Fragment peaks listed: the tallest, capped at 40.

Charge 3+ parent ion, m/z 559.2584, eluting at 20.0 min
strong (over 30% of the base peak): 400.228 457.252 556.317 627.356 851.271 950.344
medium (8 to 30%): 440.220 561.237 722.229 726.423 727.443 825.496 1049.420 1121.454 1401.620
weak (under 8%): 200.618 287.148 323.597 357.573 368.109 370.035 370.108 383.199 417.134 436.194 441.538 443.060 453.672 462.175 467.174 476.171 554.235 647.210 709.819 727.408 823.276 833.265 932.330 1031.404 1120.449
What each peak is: 200.618: y4++, 383.199: y4-NH3, 400.228: y4, 417.134: b7-H2O++, 440.220: y5-NH3, 457.252: y5, 556.317: y6, 627.356: y7, 647.210: b5-H2O, 709.819: y14++, 722.229: b6, 726.423: y8, 823.276: a7, 825.496: y9, 833.265: b7-H2O, 851.271: b7, 932.330: b8-H2O, 950.344: b8, 1031.404: b9-H2O, 1049.420: b9, 1120.449: b10, 1121.454: b10 M+1
Assignment: EKPQEGEVVAVGPGAR + an iron(III) ion in place of three protons (+52.911 Da) (site open) - fairly confident
Observed mass: 1674.753 Da

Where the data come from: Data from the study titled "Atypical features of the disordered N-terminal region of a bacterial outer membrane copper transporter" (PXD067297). Sample from Caulobacter vibrioides NA1000. Experimental condition: strain: NA1000; medium: PYE. Cleavage enzyme: trypsin. Mass spectrometer: timsTOF Pro.